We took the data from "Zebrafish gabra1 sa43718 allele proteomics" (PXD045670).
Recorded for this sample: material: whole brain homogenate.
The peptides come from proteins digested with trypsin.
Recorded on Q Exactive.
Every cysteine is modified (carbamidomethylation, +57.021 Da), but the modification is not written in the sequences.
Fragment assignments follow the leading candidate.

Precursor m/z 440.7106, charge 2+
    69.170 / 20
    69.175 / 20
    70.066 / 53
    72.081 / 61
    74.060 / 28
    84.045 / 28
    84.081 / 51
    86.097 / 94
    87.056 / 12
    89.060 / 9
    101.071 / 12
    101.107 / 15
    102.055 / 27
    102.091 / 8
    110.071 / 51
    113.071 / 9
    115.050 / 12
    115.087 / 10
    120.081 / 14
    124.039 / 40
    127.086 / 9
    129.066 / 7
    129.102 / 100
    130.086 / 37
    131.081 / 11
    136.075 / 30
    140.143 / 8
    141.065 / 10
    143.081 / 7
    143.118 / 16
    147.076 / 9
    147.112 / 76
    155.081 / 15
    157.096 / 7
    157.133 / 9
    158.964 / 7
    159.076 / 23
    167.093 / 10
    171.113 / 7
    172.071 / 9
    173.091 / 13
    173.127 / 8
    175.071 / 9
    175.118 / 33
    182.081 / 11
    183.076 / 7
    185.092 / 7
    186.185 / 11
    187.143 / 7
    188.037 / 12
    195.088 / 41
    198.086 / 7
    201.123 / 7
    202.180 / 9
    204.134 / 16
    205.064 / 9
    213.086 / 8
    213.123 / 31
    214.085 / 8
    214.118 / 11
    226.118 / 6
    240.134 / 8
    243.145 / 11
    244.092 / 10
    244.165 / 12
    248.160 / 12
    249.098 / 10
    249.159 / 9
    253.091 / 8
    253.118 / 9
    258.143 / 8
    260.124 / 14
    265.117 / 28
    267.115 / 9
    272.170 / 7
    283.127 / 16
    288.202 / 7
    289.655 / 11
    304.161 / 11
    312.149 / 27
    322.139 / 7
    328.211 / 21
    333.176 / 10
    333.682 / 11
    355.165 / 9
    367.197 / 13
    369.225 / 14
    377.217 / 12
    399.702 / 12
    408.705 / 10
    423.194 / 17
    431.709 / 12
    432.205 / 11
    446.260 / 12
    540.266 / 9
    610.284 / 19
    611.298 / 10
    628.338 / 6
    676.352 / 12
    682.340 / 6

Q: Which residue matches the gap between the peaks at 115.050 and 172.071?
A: Gap 57.021: glycine (G), residue mass 57.021.

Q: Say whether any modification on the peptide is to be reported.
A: No, none to report.

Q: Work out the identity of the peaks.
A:
147.112 y1
204.134 y2
367.197 y3
610.284 y5
115.050 b2
172.071 b3
129.102 y1-H2O
130.086 y1-NH3
87.056 a2
431.709 p-H2O^2
72.081 imm(V)
84.045 imm(E-H2O)
84.081 imm(K-NH3)
101.107 imm(K)
102.055 imm(E)
136.075 imm(Y)

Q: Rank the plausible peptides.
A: GGGVNEYGK 0.99

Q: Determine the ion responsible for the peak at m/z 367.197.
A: m/z 367.197 is y3: the last 3 residues (YGK), charge 1+.